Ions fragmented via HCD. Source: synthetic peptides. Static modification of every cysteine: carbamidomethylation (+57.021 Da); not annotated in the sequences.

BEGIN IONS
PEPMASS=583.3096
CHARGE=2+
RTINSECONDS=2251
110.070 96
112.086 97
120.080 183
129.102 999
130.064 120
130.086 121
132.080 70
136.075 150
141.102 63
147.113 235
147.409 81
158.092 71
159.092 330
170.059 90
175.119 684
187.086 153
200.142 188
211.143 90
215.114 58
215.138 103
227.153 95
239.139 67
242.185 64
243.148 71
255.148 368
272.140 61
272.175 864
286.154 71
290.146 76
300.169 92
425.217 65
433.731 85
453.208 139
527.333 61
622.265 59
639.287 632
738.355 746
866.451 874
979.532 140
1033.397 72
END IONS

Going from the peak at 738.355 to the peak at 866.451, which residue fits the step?
The spacing of 128.096 matches lysine (K), whose residue mass is 128.095.

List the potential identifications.
WIKVWYDR (firm, 99%)

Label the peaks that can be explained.
112.086 is immonium R-NH3, 136.075 is immonium Y, 158.092 is y1-NH3, 159.092 is immonium W, 175.119 is y1, 242.185 is internal IK, 272.175 is a2, 286.154 is internal VW, 290.146 is y2, 300.169 is b2, 425.217 is y6-NH3^2, 433.731 is y6^2, 453.208 is y3, 527.333 is b4, 622.265 is y4-NH3, 639.287 is y4, 738.355 is y5, 866.451 is y6, 979.532 is y7